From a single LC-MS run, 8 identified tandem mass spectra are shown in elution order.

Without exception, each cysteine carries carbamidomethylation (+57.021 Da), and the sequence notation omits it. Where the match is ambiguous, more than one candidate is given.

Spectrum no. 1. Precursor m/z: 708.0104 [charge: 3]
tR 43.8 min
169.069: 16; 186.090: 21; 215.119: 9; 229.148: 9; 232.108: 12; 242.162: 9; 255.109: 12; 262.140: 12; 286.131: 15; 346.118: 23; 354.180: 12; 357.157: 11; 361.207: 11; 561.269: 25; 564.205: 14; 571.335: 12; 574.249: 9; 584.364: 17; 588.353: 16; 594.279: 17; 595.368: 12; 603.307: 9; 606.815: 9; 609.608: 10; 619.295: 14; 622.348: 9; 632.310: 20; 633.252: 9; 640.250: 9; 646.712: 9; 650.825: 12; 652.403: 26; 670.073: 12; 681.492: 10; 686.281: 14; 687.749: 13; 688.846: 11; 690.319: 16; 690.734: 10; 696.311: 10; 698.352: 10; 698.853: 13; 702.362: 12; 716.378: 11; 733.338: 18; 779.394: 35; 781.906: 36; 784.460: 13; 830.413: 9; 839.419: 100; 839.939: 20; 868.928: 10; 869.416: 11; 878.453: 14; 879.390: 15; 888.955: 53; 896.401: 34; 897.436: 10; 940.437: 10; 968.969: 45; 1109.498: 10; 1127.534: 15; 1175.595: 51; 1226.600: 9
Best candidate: ANCVDSTAKPEAVFAAEVDK (0.90)
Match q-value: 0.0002
Labelled peaks:
169.069: 16 [?]; 186.090: 21 [b2]; 215.119: 9 [?]; 229.148: 9 [?]; 232.108: 12 [?]; 242.162: 9 [?]; 255.109: 12 [?]; 262.140: 12 [y2]; 286.131: 15 [?]; 346.118: 23 [b3]; 354.180: 12 [?]; 357.157: 11 [?]; 361.207: 11 [y3]; 561.269: 25 [?]; 564.205: 14 [?]; 571.335: 12 [?]; 574.249: 9 [?]; 584.364: 17 [?]; 588.353: 16 [?]; 594.279: 17 [?]; 595.368: 12 [?]; 603.307: 9 [?]; 606.815: 9 [?]; 609.608: 10 [?]; 619.295: 14 [?]; 622.348: 9 [?]; 632.310: 20 [?]; 633.252: 9 [?]; 640.250: 9 [?]; 646.712: 9 [?]; 650.825: 12 [?]; 652.403: 26 [?]; 670.073: 12 [?]; 681.492: 10 [?]; 686.281: 14 [?]; 687.749: 13 [?]; 688.846: 11 [?]; 690.319: 16 [?]; 690.734: 10 [?]; 696.311: 10 [?]; 698.352: 10 [?]; 698.853: 13 [?]; 702.362: 12 [?]; 716.378: 11 [?]; 733.338: 18 [?]; 779.394: 35 [y7]; 781.906: 36 [y15 2+]; 784.460: 13 [?]; 830.413: 9 [y16-H2O 2+]; 839.419: 100 [y16 2+]; 839.939: 20 [?]; 868.928: 10 [?]; 869.416: 11 [?]; 878.453: 14 [?]; 879.390: 15 [?]; 888.955: 53 [y17 2+]; 896.401: 34 [?]; 897.436: 10 [?]; 940.437: 10 [?]; 968.969: 45 [y18 2+]; 1109.498: 10 [?]; 1127.534: 15 [?]; 1175.595: 51 [y11]; 1226.600: 9 [?]

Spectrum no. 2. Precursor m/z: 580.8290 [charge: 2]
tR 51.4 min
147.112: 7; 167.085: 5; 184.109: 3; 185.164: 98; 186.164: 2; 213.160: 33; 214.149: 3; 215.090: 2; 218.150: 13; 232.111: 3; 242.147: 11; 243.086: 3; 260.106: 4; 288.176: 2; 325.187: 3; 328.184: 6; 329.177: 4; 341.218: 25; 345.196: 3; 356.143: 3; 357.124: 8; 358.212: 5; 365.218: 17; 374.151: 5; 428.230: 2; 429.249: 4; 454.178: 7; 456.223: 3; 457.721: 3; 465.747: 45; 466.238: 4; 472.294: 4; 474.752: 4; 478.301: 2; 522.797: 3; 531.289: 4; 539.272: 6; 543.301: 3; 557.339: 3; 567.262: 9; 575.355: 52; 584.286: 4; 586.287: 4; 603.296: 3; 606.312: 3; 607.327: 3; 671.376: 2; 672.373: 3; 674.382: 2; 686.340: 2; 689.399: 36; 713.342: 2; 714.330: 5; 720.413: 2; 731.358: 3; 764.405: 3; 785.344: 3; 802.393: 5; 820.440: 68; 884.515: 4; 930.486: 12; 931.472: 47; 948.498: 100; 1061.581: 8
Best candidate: VIQMNPLFAK (0.99)
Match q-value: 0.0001
Labelled peaks:
147.112: 7 [y1]; 167.085: 5 [?]; 184.109: 3 [?]; 185.164: 98 [a2]; 186.164: 2 [?]; 213.160: 33 [b2]; 214.149: 3 [?]; 215.090: 2 [?]; 218.150: 13 [y2]; 232.111: 3 [int(QM-CO)]; 242.147: 11 [?]; 243.086: 3 [?]; 260.106: 4 [int(QM)]; 288.176: 2 [?]; 325.187: 3 [int(NPL)]; 328.184: 6 [?]; 329.177: 4 [?]; 341.218: 25 [b3]; 345.196: 3 [?]; 356.143: 3 [?]; 357.124: 8 [?]; 358.212: 5 [int(PLF)]; 365.218: 17 [y3]; 374.151: 5 [int(QMN)]; 428.230: 2 [?]; 429.249: 4 [int(PLFA)]; 454.178: 7 [?]; 456.223: 3 [?]; 457.721: 3 [?]; 465.747: 45 [?]; 466.238: 4 [y8-NH3 2+]; 472.294: 4 [?]; 474.752: 4 [y8 2+]; 478.301: 2 [y4]; 522.797: 3 [?]; 531.289: 4 [y9 2+]; 539.272: 6 [?]; 543.301: 3 [?]; 557.339: 3 [?]; 567.262: 9 [?]; 575.355: 52 [y5]; 584.286: 4 [?]; 586.287: 4 [?]; 603.296: 3 [?]; 606.312: 3 [?]; 607.327: 3 [?]; 671.376: 2 [?]; 672.373: 3 [y6-NH3]; 674.382: 2 [?]; 686.340: 2 [?]; 689.399: 36 [y6]; 713.342: 2 [?]; 714.330: 5 [?]; 720.413: 2 [?]; 731.358: 3 [?]; 764.405: 3 [?]; 785.344: 3 [?]; 802.393: 5 [?]; 820.440: 68 [y7]; 884.515: 4 [?]; 930.486: 12 [?]; 931.472: 47 [y8-NH3]; 948.498: 100 [y8]; 1061.581: 8 [y9]

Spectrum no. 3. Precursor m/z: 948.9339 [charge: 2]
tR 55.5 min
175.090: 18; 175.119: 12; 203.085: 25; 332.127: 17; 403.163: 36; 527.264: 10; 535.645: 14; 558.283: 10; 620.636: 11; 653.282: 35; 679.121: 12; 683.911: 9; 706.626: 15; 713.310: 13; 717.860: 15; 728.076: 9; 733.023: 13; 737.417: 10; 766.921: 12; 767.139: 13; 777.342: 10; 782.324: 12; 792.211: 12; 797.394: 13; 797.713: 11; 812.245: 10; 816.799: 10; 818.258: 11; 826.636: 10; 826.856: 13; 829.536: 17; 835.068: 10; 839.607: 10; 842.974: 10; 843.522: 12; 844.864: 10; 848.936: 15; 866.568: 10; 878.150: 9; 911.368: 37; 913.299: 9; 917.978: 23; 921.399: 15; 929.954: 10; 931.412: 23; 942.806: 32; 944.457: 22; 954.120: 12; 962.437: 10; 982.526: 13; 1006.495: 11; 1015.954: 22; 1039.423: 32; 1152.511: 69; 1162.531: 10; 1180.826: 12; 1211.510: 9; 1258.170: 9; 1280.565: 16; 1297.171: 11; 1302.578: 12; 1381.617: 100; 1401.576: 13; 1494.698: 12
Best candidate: AMEAITQLQEEGFNCR (0.99)
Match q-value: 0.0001
Labelled peaks:
175.090: 18 [a2]; 175.119: 12 [y1]; 203.085: 25 [b2]; 332.127: 17 [b3]; 403.163: 36 [b4]; 527.264: 10 [?]; 535.645: 14 [?]; 558.283: 10 [?]; 620.636: 11 [?]; 653.282: 35 [y5]; 679.121: 12 [?]; 683.911: 9 [?]; 706.626: 15 [?]; 713.310: 13 [?]; 717.860: 15 [?]; 728.076: 9 [?]; 733.023: 13 [?]; 737.417: 10 [?]; 766.921: 12 [?]; 767.139: 13 [?]; 777.342: 10 [?]; 782.324: 12 [y6]; 792.211: 12 [?]; 797.394: 13 [?]; 797.713: 11 [?]; 812.245: 10 [?]; 816.799: 10 [?]; 818.258: 11 [?]; 826.636: 10 [?]; 826.856: 13 [?]; 829.536: 17 [?]; 835.068: 10 [?]; 839.607: 10 [?]; 842.974: 10 [?]; 843.522: 12 [?]; 844.864: 10 [?]; 848.936: 15 [?]; 866.568: 10 [?]; 878.150: 9 [?]; 911.368: 37 [y7]; 913.299: 9 [?]; 917.978: 23 [?]; 921.399: 15 [?]; 929.954: 10 [?]; 931.412: 23 [?]; 942.806: 32 [?]; 944.457: 22 [?]; 954.120: 12 [?]; 962.437: 10 [?]; 982.526: 13 [?]; 1006.495: 11 [?]; 1015.954: 22 [?]; 1039.423: 32 [y8]; 1152.511: 69 [y9]; 1162.531: 10 [?]; 1180.826: 12 [?]; 1211.510: 9 [?]; 1258.170: 9 [?]; 1280.565: 16 [y10]; 1297.171: 11 [?]; 1302.578: 12 [?]; 1381.617: 100 [y11]; 1401.576: 13 [?]; 1494.698: 12 [y12]

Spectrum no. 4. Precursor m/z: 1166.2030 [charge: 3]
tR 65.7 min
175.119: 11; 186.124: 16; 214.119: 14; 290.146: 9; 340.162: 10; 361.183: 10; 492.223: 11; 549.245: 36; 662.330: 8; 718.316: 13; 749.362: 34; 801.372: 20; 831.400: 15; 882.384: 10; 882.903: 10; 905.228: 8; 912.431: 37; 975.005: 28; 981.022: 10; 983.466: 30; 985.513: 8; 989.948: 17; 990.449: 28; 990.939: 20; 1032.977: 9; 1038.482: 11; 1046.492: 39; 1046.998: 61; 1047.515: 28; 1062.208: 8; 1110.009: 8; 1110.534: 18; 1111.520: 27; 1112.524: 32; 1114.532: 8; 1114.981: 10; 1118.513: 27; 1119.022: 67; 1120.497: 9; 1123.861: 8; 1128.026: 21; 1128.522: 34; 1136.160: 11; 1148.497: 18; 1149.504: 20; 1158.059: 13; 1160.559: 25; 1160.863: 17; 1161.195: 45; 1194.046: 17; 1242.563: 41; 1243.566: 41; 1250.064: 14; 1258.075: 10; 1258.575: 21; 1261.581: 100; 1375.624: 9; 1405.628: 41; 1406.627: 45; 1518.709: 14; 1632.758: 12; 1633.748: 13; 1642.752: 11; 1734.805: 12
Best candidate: NVSSEVHEHEIPGGQYTNLYMQAYSLGMADR (0.99)
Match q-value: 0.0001
Labelled peaks:
175.119: 11 [y1]; 186.124: 16 [a2]; 214.119: 14 [b2]; 290.146: 9 [y2]; 340.162: 10 [int(PGGQ)]; 361.183: 10 [y3]; 492.223: 11 [y4]; 549.245: 36 [y5]; 662.330: 8 [y6]; 718.316: 13 [?]; 749.362: 34 [y7]; 801.372: 20 [?]; 831.400: 15 [?]; 882.384: 10 [?]; 882.903: 10 [?]; 905.228: 8 [?]; 912.431: 37 [y8]; 975.005: 28 [?]; 981.022: 10 [?]; 983.466: 30 [y9]; 985.513: 8 [?]; 989.948: 17 [b18 2+]; 990.449: 28 [b18 2+ 13C]; 990.939: 20 [?]; 1032.977: 9 [?]; 1038.482: 11 [?]; 1046.492: 39 [b19 2+]; 1046.998: 61 [b19 2+ 13C]; 1047.515: 28 [?]; 1062.208: 8 [?]; 1110.009: 8 [y20-NH3 2+]; 1110.534: 18 [?]; 1111.520: 27 [y10]; 1112.524: 32 [y10 13C]; 1114.532: 8 [?]; 1114.981: 10 [?]; 1118.513: 27 [y20 2+]; 1119.022: 67 [b20-H2O 2+]; 1120.497: 9 [a10]; 1123.861: 8 [?]; 1128.026: 21 [b20 2+]; 1128.522: 34 [b20 2+ 13C]; 1136.160: 11 [?]; 1148.497: 18 [b10]; 1149.504: 20 [b10 13C]; 1158.059: 13 [?]; 1160.559: 25 [?]; 1160.863: 17 [?]; 1161.195: 45 [?]; 1194.046: 17 [?]; 1242.563: 41 [y11]; 1243.566: 41 [b11-H2O]; 1250.064: 14 [?]; 1258.075: 10 [?]; 1258.575: 21 [?]; 1261.581: 100 [b11]; 1375.624: 9 [?]; 1405.628: 41 [y12]; 1406.627: 45 [y12 13C]; 1518.709: 14 [y13]; 1632.758: 12 [y14]; 1633.748: 13 [y14 13C]; 1642.752: 11 [?]; 1734.805: 12 [?]

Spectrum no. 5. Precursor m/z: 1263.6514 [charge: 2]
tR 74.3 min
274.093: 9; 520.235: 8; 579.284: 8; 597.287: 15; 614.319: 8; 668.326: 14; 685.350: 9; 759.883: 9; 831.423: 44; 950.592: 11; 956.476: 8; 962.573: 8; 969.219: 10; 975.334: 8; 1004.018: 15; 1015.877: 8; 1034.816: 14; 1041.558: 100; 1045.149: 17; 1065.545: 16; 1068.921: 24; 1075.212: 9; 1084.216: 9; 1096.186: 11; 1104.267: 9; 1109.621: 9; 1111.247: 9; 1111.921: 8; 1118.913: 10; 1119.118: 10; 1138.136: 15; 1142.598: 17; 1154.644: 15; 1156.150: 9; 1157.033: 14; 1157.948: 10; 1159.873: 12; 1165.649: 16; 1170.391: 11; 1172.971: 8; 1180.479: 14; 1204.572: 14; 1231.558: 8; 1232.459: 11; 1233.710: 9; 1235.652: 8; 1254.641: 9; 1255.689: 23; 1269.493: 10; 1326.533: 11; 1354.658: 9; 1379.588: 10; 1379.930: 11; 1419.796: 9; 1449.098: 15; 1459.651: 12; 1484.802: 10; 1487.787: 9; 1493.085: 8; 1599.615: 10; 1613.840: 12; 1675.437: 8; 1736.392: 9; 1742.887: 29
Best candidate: QVSDALAVEETQTLPLPLTSEER (0.90)
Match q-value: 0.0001
Labelled peaks:
274.093: 9 [?]; 520.235: 8 [y4]; 579.284: 8 [?]; 597.287: 15 [b6-NH3]; 614.319: 8 [b6]; 668.326: 14 [b7-NH3]; 685.350: 9 [b7]; 759.883: 9 [?]; 831.423: 44 [y7]; 950.592: 11 [?]; 956.476: 8 [?]; 962.573: 8 [?]; 969.219: 10 [?]; 975.334: 8 [?]; 1004.018: 15 [?]; 1015.877: 8 [?]; 1034.816: 14 [?]; 1041.558: 100 [y9]; 1045.149: 17 [?]; 1065.545: 16 [?]; 1068.921: 24 [?]; 1075.212: 9 [?]; 1084.216: 9 [?]; 1096.186: 11 [?]; 1104.267: 9 [?]; 1109.621: 9 [?]; 1111.247: 9 [?]; 1111.921: 8 [?]; 1118.913: 10 [?]; 1119.118: 10 [?]; 1138.136: 15 [?]; 1142.598: 17 [?]; 1154.644: 15 [y10]; 1156.150: 9 [?]; 1157.033: 14 [?]; 1157.948: 10 [?]; 1159.873: 12 [?]; 1165.649: 16 [?]; 1170.391: 11 [?]; 1172.971: 8 [?]; 1180.479: 14 [?]; 1204.572: 14 [?]; 1231.558: 8 [?]; 1232.459: 11 [?]; 1233.710: 9 [?]; 1235.652: 8 [?]; 1254.641: 9 [parent-H2O 2+]; 1255.689: 23 [y11]; 1269.493: 10 [?]; 1326.533: 11 [?]; 1354.658: 9 [b13-H2O]; 1379.588: 10 [?]; 1379.930: 11 [?]; 1419.796: 9 [?]; 1449.098: 15 [?]; 1459.651: 12 [?]; 1484.802: 10 [y13]; 1487.787: 9 [?]; 1493.085: 8 [?]; 1599.615: 10 [?]; 1613.840: 12 [y14]; 1675.437: 8 [?]; 1736.392: 9 [?]; 1742.887: 29 [y15]

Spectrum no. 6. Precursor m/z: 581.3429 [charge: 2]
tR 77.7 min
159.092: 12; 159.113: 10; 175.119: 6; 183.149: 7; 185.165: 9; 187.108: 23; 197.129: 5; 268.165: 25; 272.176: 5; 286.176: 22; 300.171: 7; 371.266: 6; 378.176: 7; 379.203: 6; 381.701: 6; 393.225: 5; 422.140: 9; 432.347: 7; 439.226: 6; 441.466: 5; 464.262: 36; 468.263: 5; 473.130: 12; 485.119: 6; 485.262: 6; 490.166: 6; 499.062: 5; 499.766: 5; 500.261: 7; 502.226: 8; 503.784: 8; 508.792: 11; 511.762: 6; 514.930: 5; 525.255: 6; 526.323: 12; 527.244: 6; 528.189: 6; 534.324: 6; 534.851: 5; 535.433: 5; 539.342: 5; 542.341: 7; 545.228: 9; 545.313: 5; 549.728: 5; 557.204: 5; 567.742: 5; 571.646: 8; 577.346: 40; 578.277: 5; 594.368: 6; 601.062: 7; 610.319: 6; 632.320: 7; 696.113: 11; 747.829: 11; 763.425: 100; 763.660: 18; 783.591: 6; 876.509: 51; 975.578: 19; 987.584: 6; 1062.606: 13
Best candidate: VSVLWIAFAR (0.99)
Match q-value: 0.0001
Labelled peaks:
159.092: 12 [immonium W]; 159.113: 10 [a2]; 175.119: 6 [y1]; 183.149: 7 [?]; 185.165: 9 [?]; 187.108: 23 [b2]; 197.129: 5 [?]; 268.165: 25 [b3-H2O]; 272.176: 5 [int(LW-CO)]; 286.176: 22 [b3]; 300.171: 7 [int(LW)]; 371.266: 6 [?]; 378.176: 7 [?]; 379.203: 6 [?]; 381.701: 6 [?]; 393.225: 5 [y3]; 422.140: 9 [?]; 432.347: 7 [?]; 439.226: 6 [?]; 441.466: 5 [?]; 464.262: 36 [y4]; 468.263: 5 [?]; 473.130: 12 [?]; 485.119: 6 [?]; 485.262: 6 [?]; 490.166: 6 [?]; 499.062: 5 [?]; 499.766: 5 [?]; 500.261: 7 [?]; 502.226: 8 [?]; 503.784: 8 [?]; 508.792: 11 [?]; 511.762: 6 [?]; 514.930: 5 [?]; 525.255: 6 [?]; 526.323: 12 [?]; 527.244: 6 [?]; 528.189: 6 [?]; 534.324: 6 [?]; 534.851: 5 [?]; 535.433: 5 [?]; 539.342: 5 [?]; 542.341: 7 [?]; 545.228: 9 [?]; 545.313: 5 [?]; 549.728: 5 [?]; 557.204: 5 [?]; 567.742: 5 [?]; 571.646: 8 [?]; 577.346: 40 [y5]; 578.277: 5 [?]; 594.368: 6 [?]; 601.062: 7 [?]; 610.319: 6 [?]; 632.320: 7 [?]; 696.113: 11 [?]; 747.829: 11 [?]; 763.425: 100 [y6]; 763.660: 18 [?]; 783.591: 6 [?]; 876.509: 51 [y7]; 975.578: 19 [y8]; 987.584: 6 [?]; 1062.606: 13 [y9]

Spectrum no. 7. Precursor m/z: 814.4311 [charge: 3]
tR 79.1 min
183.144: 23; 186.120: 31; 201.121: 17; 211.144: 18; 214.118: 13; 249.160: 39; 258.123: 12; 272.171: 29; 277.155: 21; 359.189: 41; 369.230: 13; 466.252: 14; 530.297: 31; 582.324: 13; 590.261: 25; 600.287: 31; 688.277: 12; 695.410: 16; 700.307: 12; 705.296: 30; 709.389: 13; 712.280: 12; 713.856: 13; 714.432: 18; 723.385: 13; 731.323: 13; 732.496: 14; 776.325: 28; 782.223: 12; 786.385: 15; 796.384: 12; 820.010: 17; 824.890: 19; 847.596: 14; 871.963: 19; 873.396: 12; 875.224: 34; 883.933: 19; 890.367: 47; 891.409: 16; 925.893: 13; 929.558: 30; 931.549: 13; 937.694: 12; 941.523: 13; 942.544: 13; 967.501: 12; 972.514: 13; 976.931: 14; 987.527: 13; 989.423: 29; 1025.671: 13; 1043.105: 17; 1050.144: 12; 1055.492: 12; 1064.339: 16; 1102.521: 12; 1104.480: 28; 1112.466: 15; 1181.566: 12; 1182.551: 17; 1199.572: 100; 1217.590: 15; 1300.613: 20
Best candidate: YLATVIVNGPLTPLVNADACPDK (0.90)
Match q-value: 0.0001
Labelled peaks:
183.144: 23 [?]; 186.120: 31 [?]; 201.121: 17 [?]; 211.144: 18 [?]; 214.118: 13 [?]; 249.160: 39 [a2]; 258.123: 12 [?]; 272.171: 29 [?]; 277.155: 21 [b2]; 359.189: 41 [y3]; 369.230: 13 [?]; 466.252: 14 [?]; 530.297: 31 [b5-H2O]; 582.324: 13 [?]; 590.261: 25 [y5]; 600.287: 31 [y11 2+]; 688.277: 12 [?]; 695.410: 16 [?]; 700.307: 12 [?]; 705.296: 30 [?]; 709.389: 13 [?]; 712.280: 12 [?]; 713.856: 13 [?]; 714.432: 18 [?]; 723.385: 13 [?]; 731.323: 13 [?]; 732.496: 14 [?]; 776.325: 28 [y7]; 782.223: 12 [?]; 786.385: 15 [?]; 796.384: 12 [?]; 820.010: 17 [?]; 824.890: 19 [?]; 847.596: 14 [?]; 871.963: 19 [?]; 873.396: 12 [?]; 875.224: 34 [?]; 883.933: 19 [?]; 890.367: 47 [y8]; 891.409: 16 [?]; 925.893: 13 [?]; 929.558: 30 [?]; 931.549: 13 [?]; 937.694: 12 [?]; 941.523: 13 [?]; 942.544: 13 [?]; 967.501: 12 [?]; 972.514: 13 [?]; 976.931: 14 [?]; 987.527: 13 [?]; 989.423: 29 [?]; 1025.671: 13 [?]; 1043.105: 17 [?]; 1050.144: 12 [?]; 1055.492: 12 [?]; 1064.339: 16 [?]; 1102.521: 12 [y10]; 1104.480: 28 [?]; 1112.466: 15 [?]; 1181.566: 12 [y11-H2O]; 1182.551: 17 [y11-NH3]; 1199.572: 100 [y11]; 1217.590: 15 [?]; 1300.613: 20 [y12]

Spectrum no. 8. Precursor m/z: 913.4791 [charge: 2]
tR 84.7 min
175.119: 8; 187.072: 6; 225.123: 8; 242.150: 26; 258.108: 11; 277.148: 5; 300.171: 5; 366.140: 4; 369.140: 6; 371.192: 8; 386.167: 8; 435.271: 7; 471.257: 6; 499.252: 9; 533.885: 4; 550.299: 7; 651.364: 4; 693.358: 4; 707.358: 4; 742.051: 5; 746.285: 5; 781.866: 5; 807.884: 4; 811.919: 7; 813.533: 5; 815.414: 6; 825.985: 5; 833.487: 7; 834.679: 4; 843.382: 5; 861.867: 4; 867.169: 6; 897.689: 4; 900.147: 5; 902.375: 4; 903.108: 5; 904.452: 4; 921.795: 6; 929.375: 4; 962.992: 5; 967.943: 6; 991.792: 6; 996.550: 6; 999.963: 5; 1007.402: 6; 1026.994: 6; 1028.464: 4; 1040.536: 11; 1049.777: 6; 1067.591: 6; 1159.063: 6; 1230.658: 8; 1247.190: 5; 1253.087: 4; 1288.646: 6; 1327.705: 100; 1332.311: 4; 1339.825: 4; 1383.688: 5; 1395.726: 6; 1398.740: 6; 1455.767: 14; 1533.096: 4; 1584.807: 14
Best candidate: LQEGAPYAYALVDFIR (0.99)
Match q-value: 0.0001
Labelled peaks:
175.119: 8 [y1]; 187.072: 6 [int(EG)]; 225.123: 8 [b2-NH3]; 242.150: 26 [b2]; 258.108: 11 [int(QE)]; 277.148: 5 [?]; 300.171: 5 [?]; 366.140: 4 [?]; 369.140: 6 [?]; 371.192: 8 [b3]; 386.167: 8 [int(QEGA)]; 435.271: 7 [y3]; 471.257: 6 [a5]; 499.252: 9 [b5]; 533.885: 4 [?]; 550.299: 7 [y4]; 651.364: 4 [?]; 693.358: 4 [?]; 707.358: 4 [?]; 742.051: 5 [?]; 746.285: 5 [?]; 781.866: 5 [?]; 807.884: 4 [?]; 811.919: 7 [?]; 813.533: 5 [?]; 815.414: 6 [?]; 825.985: 5 [?]; 833.487: 7 [y7]; 834.679: 4 [?]; 843.382: 5 [?]; 861.867: 4 [?]; 867.169: 6 [?]; 897.689: 4 [?]; 900.147: 5 [?]; 902.375: 4 [?]; 903.108: 5 [?]; 904.452: 4 [?]; 921.795: 6 [?]; 929.375: 4 [?]; 962.992: 5 [?]; 967.943: 6 [?]; 991.792: 6 [?]; 996.550: 6 [y8]; 999.963: 5 [?]; 1007.402: 6 [?]; 1026.994: 6 [?]; 1028.464: 4 [?]; 1040.536: 11 [?]; 1049.777: 6 [?]; 1067.591: 6 [y9]; 1159.063: 6 [?]; 1230.658: 8 [y10]; 1247.190: 5 [?]; 1253.087: 4 [?]; 1288.646: 6 [?]; 1327.705: 100 [y11]; 1332.311: 4 [?]; 1339.825: 4 [?]; 1383.688: 5 [?]; 1395.726: 6 [?]; 1398.740: 6 [y12]; 1455.767: 14 [y13]; 1533.096: 4 [?]; 1584.807: 14 [y14]

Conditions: The material is from Toxoplasma gondii ME49. Proximity-labelling proteomics in Toxoplasma gondii to map protein neighbourhoods of the inner conoid. CF5-TurboID samples were compared with cytosolic TurboID controls, and N- and C-terminal ICAT TurboID fusions were compared with matching controls, with two to three biological replicates each. Biotinylated proteins enriched on streptavidin magnetic beads, separated by SDS-PAGE, in-gel reduced, alkylated and trypsin-digested; peptides analysed by LC-MS/MS on Orbitrap Astral and Orbitrap Eclipse. Sample conditions: extract: streptavidin enrichment of biotinylated proteins, in-gel tryptic digest. The proteins had been digested by trypsin.